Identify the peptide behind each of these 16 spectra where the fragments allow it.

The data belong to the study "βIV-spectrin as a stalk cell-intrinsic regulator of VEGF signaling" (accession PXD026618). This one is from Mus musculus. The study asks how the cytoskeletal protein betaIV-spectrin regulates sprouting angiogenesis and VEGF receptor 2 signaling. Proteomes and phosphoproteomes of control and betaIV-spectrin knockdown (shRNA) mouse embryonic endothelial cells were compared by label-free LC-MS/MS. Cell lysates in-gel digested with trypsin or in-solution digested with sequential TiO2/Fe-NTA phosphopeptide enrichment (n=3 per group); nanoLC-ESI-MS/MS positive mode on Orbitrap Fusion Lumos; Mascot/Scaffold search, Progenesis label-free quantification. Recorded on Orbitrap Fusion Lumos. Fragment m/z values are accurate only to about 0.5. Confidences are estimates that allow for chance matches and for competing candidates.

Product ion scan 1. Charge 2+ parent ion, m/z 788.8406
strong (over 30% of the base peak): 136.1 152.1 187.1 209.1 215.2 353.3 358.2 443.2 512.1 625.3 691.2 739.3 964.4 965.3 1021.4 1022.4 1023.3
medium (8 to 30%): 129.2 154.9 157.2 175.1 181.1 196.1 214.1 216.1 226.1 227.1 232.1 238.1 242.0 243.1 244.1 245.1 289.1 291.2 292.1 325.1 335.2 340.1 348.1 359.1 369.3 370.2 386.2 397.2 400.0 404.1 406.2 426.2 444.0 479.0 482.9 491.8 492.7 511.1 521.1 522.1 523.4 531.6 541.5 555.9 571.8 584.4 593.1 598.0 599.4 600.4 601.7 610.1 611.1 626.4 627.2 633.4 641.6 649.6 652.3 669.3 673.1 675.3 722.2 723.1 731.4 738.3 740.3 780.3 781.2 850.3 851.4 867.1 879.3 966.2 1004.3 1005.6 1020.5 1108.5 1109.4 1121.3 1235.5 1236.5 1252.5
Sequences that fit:
1. EPGSSGPQNLS[Phospho]GPGGR (firm, 99%)
Identified fragments: 175.1 [y1 +R], 232.1 [y2 +G], 289.1 [y3 +G], 386.2 [y4 +P], 443.2 [y5 +G], 610.1 [y6 +S[Phospho]], 157.2 [y1-H2O], 214.1 [y2-H2O], 426.2 [y5-NH3], 512.1 [y6-H3PO4], 625.3 [y7-H3PO4], 739.3 [y8-H3PO4], 964.4 [y10-H3PO4], 1021.4 [y11-H3PO4], 1108.5 [y12-H3PO4], 1252.5 [y14-H3PO4], 209.1 [b2-H2O], 353.3 [b4-H2O], 722.2 [b8-H2O], 444.0 [y5 isotope], 626.4 [y7-H3PO4 isotope]

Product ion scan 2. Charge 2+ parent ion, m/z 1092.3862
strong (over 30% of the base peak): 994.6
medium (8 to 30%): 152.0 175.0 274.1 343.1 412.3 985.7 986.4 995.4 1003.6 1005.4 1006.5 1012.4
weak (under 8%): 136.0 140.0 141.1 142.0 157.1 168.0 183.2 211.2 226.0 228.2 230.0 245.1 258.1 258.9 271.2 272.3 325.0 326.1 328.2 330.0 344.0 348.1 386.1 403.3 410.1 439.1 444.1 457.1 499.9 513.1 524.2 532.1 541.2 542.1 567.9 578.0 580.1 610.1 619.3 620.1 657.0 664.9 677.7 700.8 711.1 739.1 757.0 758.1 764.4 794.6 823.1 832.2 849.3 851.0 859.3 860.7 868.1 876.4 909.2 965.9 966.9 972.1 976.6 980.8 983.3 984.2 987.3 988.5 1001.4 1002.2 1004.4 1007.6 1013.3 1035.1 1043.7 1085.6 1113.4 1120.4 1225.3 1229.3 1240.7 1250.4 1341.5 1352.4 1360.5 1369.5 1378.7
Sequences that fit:
1. RADS[Phospho]ES[Phospho]EEDEQESEEVR (firm, 98%)
Identified fragments: 175.0 [y1 +R], 274.1 [y2 +V], 403.3 [y3 +E], 619.3 [y5 +SE], 876.4 [y7 +QE], 1005.4 [y8 +E], 1120.4 [y9 +D], 228.2 [b2 +RA], 343.1 [b3 +D], 157.1 [y1-H2O], 1360.5 [y11-H2O], 211.2 [b2-NH3], 326.1 [b3-NH3], 412.3 [b4-H3PO4], 541.2 [b5-H3PO4], 542.1 [b5-H3PO4 isotope], 620.1 [y5 isotope]

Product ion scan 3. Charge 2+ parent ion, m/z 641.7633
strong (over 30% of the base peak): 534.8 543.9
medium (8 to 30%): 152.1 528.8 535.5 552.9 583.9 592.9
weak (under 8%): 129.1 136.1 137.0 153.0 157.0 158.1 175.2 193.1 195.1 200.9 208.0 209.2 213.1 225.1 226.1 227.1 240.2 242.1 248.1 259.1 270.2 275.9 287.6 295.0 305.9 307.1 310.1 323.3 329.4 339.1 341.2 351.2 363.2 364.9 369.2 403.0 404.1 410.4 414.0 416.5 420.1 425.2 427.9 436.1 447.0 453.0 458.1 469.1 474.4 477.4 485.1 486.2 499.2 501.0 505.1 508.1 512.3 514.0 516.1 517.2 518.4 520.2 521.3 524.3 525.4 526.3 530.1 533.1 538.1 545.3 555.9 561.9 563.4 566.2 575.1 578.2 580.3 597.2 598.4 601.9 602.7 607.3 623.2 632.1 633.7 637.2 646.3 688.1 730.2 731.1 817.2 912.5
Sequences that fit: none found

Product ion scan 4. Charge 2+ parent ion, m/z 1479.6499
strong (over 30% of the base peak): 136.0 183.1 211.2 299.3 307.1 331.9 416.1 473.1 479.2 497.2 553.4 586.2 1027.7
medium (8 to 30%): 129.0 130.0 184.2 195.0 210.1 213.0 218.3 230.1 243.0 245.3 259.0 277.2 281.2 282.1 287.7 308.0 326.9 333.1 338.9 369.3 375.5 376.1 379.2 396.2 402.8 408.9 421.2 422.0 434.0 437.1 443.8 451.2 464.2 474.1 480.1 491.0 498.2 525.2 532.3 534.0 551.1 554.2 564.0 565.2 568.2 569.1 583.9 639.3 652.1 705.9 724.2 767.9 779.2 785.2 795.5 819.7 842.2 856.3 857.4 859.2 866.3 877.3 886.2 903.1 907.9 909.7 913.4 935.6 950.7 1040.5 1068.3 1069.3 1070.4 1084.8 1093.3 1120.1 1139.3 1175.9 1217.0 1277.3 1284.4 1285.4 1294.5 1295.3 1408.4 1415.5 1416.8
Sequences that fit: unidentified

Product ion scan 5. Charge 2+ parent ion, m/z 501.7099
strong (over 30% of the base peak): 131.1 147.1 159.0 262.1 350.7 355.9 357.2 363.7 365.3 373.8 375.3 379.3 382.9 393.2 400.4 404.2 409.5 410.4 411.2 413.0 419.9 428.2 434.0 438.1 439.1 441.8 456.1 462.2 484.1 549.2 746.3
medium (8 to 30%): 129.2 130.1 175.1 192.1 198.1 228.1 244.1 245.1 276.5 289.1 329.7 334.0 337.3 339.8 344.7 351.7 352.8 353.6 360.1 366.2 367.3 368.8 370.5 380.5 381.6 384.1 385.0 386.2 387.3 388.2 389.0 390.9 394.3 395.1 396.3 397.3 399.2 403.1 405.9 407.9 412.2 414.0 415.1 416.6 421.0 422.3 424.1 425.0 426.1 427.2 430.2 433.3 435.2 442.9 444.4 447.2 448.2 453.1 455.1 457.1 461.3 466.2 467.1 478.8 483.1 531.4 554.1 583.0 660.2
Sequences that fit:
1. SAS[Phospho]QSSLDK (good, 95%)
Identified fragments: 147.1 [y1 +K], 262.1 [y2 +D], 375.3 [y3 +L], 462.2 [y4 +S], 549.2 [y5 +S], 159.0 [b2 +SA], 746.3 [y7-H3PO4], 228.1 [b3-H3PO4], 131.1 [a2]

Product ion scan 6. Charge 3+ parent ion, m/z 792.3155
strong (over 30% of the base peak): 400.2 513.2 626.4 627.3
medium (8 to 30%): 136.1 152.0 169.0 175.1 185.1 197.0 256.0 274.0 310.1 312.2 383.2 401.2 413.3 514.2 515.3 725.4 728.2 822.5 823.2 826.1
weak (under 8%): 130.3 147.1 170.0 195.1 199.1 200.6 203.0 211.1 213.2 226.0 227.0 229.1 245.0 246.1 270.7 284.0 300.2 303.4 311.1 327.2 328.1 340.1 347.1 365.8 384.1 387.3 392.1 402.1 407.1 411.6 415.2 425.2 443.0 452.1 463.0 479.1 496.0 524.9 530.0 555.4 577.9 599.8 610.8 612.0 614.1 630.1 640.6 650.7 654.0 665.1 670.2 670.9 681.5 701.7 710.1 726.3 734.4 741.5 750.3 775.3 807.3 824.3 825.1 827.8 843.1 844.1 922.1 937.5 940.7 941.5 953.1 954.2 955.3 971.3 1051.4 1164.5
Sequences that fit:
1. DSALQDT[Phospho]DDS[Phospho]DDDPVLIPGAR (firm, 99%)
Identified fragments: 175.1 [y1 +R], 152.0 [y3 2+ +GA], 400.2 [y4 +P], 513.2 [y5 +I], 626.4 [y6 +L], 725.4 [y7 +V], 822.5 [y8 +P], 937.5 [y9 +D], 203.0 [b2 +DS], 274.0 [b3 +A], 387.3 [b4 +L], 515.3 [b5 +Q], 229.1 [y2-NH3], 383.2 [y4-NH3], 185.1 [b2-H2O], 256.0 [b3-H2O], 728.2 [b13-H3PO4 2+], 826.1 [b14 2+ or b15-H3PO4 2+], 384.1 [y4-NH3 isotope], 401.2 [y4 isotope], 514.2 [y5 isotope], 627.3 [y6 isotope]

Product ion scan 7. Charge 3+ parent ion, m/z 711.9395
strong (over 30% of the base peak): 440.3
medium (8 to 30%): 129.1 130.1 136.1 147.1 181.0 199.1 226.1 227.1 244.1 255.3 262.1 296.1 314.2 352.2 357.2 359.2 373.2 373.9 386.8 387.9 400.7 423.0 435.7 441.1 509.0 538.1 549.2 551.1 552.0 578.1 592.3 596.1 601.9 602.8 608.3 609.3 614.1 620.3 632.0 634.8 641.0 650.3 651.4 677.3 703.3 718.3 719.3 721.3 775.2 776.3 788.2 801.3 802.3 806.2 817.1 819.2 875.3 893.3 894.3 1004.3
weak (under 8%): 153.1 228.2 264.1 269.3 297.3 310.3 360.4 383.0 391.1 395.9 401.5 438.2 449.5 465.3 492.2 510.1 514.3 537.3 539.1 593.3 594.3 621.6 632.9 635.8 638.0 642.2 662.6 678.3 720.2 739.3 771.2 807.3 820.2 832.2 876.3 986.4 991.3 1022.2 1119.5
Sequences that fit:
1. SRLT[Phospho]PTT[Phospho]PESSS[Phospho]TGTEDK (tentative, 50%)
2. SRLT[Phospho]PT[Phospho]TPESSS[Phospho]TGTEDK (speculative, 20%)
3. SRLT[Phospho]PTT[Phospho]PESS[Phospho]STGTEDK (speculative, 5%)
Identified fragments, taking the likeliest candidate: 147.1 [y1 +K], 262.1 [y2 +D], 391.1 [y3 +E], 492.2 [y4 +T], 549.2 [y5 +G], 650.3 [y6 +T], 991.3 [y9 +SSS[Phospho]], 244.1 [b2 +SR], 357.2 [b3 +L], 538.1 [b4 +T[Phospho]], 129.1 [y1-H2O], 373.2 [y3-H2O], 1119.5 [y11-H3PO4], 226.1 [b2-H2O], 227.1 [b2-NH3], 440.3 [b4-H3PO4], 537.3 [b5-H3PO4], 269.3 [b5-H3PO4 2+], 718.3 [b6-H2O], 719.3 [y7-H3PO4 or b6-NH3], 441.1 [b4-H3PO4 isotope], 539.1 [b4 isotope]

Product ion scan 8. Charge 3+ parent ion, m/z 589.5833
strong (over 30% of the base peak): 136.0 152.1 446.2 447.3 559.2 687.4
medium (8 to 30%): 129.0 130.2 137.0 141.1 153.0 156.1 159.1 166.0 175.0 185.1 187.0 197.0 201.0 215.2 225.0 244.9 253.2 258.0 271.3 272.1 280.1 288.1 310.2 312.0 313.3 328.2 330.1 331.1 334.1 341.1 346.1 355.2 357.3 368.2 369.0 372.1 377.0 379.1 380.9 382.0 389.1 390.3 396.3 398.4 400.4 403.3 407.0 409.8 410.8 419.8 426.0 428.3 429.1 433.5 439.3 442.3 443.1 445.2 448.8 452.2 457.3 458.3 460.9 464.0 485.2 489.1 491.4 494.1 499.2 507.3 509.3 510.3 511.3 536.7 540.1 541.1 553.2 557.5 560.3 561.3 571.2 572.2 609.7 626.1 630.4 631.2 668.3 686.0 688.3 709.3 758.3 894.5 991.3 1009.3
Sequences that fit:
1. KESS[Phospho]NT[Phospho]DSAGALGTLR (speculative, 35%)
2. KES[Phospho]SNT[Phospho]DSAGALGTLR (speculative, 30%)
3. KES[Phospho]S[Phospho]NTDSAGALGTLR (speculative, 15%)
4. KESS[Phospho]NTDS[Phospho]AGALGTLR (speculative, 10%)
Identified fragments, taking the likeliest candidate: 175.0 [y1 +R], 288.1 [y2 +L], 389.1 [y3 +T], 446.2 [y4 +G], 559.2 [y5 +L], 687.4 [y7 +GA], 758.3 [y8 +A], 571.2 [y11 2+ +T[Phospho]DS], 258.0 [b2 +KE], 626.1 [b5 +SS[Phospho]N], 372.1 [y3-NH3], 429.1 [y4-NH3], 494.1 [b4-H2O], 355.2 [b6-H3PO4 2+], 560.3 [y5 isotope], 688.3 [y7 isotope]

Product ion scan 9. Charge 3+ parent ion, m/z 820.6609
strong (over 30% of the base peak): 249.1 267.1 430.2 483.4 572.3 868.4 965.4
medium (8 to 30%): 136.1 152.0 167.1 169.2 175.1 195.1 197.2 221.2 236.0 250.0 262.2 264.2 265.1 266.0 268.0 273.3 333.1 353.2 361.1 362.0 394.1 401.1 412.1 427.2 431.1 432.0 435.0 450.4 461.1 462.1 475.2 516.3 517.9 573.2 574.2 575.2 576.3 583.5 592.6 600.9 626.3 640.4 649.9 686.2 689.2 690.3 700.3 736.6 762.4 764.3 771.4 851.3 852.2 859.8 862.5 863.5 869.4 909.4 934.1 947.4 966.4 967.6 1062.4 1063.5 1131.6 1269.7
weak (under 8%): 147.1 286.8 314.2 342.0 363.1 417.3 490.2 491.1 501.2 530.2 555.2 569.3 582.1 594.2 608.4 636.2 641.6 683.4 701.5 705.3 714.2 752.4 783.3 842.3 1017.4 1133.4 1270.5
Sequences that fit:
1. EHYPVSS[Phospho]PSS[Phospho]PS[Phospho]PPAQPGGVSR (tentative, 45%)
2. EHYPVS[Phospho]SPSS[Phospho]PS[Phospho]PPAQPGGVSR (speculative, 25%)
3. EHYPVSSPS[Phospho]S[Phospho]PS[Phospho]PPAQPGGVSR (speculative, 10%)
4. EHYPVS[Phospho]S[Phospho]PSSPS[Phospho]PPAQPGGVSR (speculative, 10%)
Identified fragments, taking the likeliest candidate: 175.1 [y1 +R], 262.2 [y2 +S], 361.1 [y3 +V], 475.2 [y5 +GG], 572.3 [y6 +P], 286.8 [y6 2+], 700.3 [y7 +Q], 771.4 [y8 +A], 868.4 [y9 +P], 965.4 [y10 +P], 483.4 [y10 2+], 267.1 [b2 +EH], 430.2 [b3 +Y], 264.2 [b4 2+ +P], 626.3 [b5 +V], 555.2 [y6-NH3], 517.9 [y11-H3PO4 2+], 1131.6 [y12-H3PO4], 649.9 [y13-H3PO4 2+], 249.1 [b2-H2O], 412.1 [b3-H2O], 1133.4 [b10-H3PO4], 136.1 [immonium Y], 431.1 [b3 isotope], 573.2 [y6 isotope], 701.5 [y7 isotope], 869.4 [y9 isotope]

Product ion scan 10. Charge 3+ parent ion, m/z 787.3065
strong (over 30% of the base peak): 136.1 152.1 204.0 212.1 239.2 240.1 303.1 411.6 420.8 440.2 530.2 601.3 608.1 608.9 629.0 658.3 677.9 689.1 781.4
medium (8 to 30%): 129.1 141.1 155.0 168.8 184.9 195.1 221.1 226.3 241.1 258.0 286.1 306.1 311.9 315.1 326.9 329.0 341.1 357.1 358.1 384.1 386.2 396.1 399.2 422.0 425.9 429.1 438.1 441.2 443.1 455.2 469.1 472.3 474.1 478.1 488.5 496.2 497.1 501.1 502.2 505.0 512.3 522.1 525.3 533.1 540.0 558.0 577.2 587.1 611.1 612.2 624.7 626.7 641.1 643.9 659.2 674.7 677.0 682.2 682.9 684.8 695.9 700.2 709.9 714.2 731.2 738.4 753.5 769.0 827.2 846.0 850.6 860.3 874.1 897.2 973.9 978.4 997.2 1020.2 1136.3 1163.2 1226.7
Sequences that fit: no reliable match

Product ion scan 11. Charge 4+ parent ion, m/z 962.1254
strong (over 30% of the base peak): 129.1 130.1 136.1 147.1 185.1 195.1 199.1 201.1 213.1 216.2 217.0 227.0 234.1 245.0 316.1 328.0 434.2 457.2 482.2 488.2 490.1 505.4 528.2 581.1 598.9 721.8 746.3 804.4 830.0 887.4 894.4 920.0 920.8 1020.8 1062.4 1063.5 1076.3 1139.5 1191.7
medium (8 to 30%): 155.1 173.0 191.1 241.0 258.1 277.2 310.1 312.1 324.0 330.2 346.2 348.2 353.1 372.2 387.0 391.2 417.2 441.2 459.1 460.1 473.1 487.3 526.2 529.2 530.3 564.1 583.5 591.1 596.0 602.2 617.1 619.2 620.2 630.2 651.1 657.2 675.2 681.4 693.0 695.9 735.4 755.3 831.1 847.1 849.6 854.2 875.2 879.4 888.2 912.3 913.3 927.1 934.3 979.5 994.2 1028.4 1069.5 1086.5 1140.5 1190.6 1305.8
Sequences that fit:
1. ETDEAAFEPDYNES[Phospho]DS[Phospho]ESNVS[Phospho]VKEEEAVASISK (speculative, 30%)
2. ETDEAAFEPDYNES[Phospho]DS[Phospho]ES[Phospho]NVSVKEEEAVASISK (speculative, 30%)
3. ETDEAAFEPDY[Phospho]NES[Phospho]DSESNVS[Phospho]VKEEEAVASISK (speculative, 5%)
4. ETDEAAFEPDY[Phospho]NES[Phospho]DSES[Phospho]NVSVKEEEAVASISK (speculative, 5%)
Identified fragments, taking the likeliest candidate: 147.1 [y1 +K], 234.1 [y2 +S], 434.2 [y4 +SI], 505.4 [y5 +A], 675.2 [y7 +AV], 804.4 [y8 +E], 1062.4 [y10 +EE], 1190.6 [y11 +K], 879.4 [y16 2+], 417.2 [y4-NH3], 830.0 [y16-H3PO4 2+], 894.4 [y17-H3PO4 2+], 213.1 [b2-H2O], 328.0 [b3-H2O], 457.2 [b4-H2O], 136.1 [immonium Y], 1063.5 [y10 isotope]

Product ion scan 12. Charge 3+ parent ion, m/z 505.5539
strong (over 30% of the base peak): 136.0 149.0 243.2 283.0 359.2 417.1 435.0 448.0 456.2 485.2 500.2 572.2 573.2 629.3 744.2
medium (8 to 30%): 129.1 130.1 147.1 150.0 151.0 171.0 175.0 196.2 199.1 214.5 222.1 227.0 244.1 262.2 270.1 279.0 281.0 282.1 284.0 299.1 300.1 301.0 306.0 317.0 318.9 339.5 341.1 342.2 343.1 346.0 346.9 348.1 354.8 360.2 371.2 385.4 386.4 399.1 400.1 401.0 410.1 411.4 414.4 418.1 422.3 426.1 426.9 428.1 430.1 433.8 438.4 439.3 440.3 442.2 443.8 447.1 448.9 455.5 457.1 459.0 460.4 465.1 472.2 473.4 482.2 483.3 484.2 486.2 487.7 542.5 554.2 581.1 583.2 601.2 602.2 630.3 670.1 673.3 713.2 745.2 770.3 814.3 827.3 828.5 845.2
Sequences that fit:
1. RLETEDTSGS[Phospho]PSR (firm, 98%)
Identified fragments: 175.0 [y1 +R], 262.2 [y2 +S], 359.2 [y3 +P], 583.2 [y5 +GS[Phospho]], 670.1 [y6 +S], 443.8 [y8 2+ +DT], 270.1 [b2 +RL], 136.0 [b2 2+], 399.1 [b3 +E], 500.2 [b4 +T], 629.3 [b5 +E], 744.2 [b6 +D], 341.1 [y3-H2O], 342.2 [y3-NH3], 428.1 [y4-H3PO4], 485.2 [y5-H3PO4], 243.2 [y5-H3PO4 2+], 482.2 [b4-H2O], 371.2 [a3], 360.2 [y3 isotope], 486.2 [y5-H3PO4 isotope], 630.3 [b5 isotope], 745.2 [b6 isotope]

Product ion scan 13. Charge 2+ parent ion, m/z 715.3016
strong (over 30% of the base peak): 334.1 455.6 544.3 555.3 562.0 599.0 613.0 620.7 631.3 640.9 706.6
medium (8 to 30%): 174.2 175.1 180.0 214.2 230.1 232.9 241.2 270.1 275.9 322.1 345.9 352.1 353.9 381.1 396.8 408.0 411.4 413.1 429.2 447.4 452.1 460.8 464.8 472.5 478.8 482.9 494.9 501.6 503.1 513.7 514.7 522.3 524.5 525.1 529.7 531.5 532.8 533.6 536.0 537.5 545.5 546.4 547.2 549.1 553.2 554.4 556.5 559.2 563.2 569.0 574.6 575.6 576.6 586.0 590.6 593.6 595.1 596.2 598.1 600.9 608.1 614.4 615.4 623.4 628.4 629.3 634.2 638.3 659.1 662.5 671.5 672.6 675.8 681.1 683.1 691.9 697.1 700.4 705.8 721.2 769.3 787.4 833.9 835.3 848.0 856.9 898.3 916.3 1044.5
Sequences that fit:
1. SSLQESS[Phospho]SPGQSR (tentative, 40%)
2. SSLQESSS[Phospho]PGQSR (speculative, 35%)
3. SSLQES[Phospho]SSPGQSR (speculative, 25%)
Identified fragments, taking the likeliest candidate: 447.4 [y4], 544.3 [y5 +P], 631.3 [y6 +S], 700.4 [y7-H3PO4], 787.4 [y8-H3PO4], 916.3 [y9-H3PO4], 1044.5 [y10-H3PO4], 270.1 [b3-H2O], 175.1 [y1 or b2], 614.4 [b6-H2O or y6-NH3], 706.6 [prec-H2O 2+]

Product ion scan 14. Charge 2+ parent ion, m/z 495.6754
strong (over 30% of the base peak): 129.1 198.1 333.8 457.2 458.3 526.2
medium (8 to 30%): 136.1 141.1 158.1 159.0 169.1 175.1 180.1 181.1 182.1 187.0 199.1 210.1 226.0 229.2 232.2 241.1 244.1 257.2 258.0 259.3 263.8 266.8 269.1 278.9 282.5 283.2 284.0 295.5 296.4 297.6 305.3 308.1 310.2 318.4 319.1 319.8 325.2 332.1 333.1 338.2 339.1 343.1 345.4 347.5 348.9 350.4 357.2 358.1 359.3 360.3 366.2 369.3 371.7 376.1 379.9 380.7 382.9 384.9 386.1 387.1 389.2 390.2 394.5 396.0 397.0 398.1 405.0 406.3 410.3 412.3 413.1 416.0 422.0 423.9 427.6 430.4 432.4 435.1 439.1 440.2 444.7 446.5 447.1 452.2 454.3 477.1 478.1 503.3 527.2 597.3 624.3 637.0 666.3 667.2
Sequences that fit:
1. GAS[Phospho]AS[Phospho]PQGR (firm, 99%)
Identified fragments: 175.1 [y1 +R], 232.2 [y2 +G], 360.3 [y3 +Q], 457.2 [y4 +P], 624.3 [y5 +S[Phospho]], 129.1 [b2 +GA], 526.2 [y5-H3PO4], 597.3 [y6-H3PO4], 198.1 [b3-H3PO4], 269.1 [b4-H3PO4], 458.3 [y4 isotope], 527.2 [y5-H3PO4 isotope]

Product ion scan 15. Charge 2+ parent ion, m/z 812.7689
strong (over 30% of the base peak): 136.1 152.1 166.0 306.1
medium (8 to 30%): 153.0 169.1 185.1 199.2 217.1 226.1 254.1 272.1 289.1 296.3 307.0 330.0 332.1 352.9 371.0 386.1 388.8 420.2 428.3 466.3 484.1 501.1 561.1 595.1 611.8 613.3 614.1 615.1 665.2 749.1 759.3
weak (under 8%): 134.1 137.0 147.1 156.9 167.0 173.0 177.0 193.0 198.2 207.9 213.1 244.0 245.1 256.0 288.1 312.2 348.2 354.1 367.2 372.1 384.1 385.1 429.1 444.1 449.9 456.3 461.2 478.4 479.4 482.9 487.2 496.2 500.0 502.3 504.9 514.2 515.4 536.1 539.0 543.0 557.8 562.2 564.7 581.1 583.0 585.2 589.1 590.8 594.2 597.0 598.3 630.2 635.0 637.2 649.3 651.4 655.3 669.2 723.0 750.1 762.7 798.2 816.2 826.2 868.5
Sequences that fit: no confident match

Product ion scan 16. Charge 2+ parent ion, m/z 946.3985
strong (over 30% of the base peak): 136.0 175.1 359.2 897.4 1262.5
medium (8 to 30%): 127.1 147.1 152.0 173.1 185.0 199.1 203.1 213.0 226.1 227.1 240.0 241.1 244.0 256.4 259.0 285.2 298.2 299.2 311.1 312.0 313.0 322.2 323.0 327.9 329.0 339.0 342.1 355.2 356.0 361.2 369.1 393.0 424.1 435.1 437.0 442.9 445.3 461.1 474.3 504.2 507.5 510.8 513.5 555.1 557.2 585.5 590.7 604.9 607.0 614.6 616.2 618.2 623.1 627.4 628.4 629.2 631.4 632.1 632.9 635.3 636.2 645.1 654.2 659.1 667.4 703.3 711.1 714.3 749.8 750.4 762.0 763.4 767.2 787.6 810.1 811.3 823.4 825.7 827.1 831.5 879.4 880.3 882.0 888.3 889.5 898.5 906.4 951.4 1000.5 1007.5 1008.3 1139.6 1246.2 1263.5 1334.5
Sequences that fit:
1. AMGSGGAGS[Phospho]EQEDTVLFR (good, 95%)
2. AMGS[Phospho]GGAGSEQEDTVLFR (speculative, 5%)
Identified fragments, taking the likeliest candidate: 322.2 [y2 +FR], 435.1 [y3 +L], 635.3 [y5 +TV], 750.4 [y6 +D], 879.4 [y7 +E], 1007.5 [y8 +Q], 203.1 [b2 +AM], 461.1 [b6], 1262.5 [y11-H3PO4], 185.0 [b2-H2O], 329.0 [b4-H2O], 504.2 [a7], 175.1 [y1 or a2], 897.4 [prec-H3PO4 2+], 636.2 [y5 isotope], 880.3 [y7 isotope], 1263.5 [y11-H3PO4 isotope]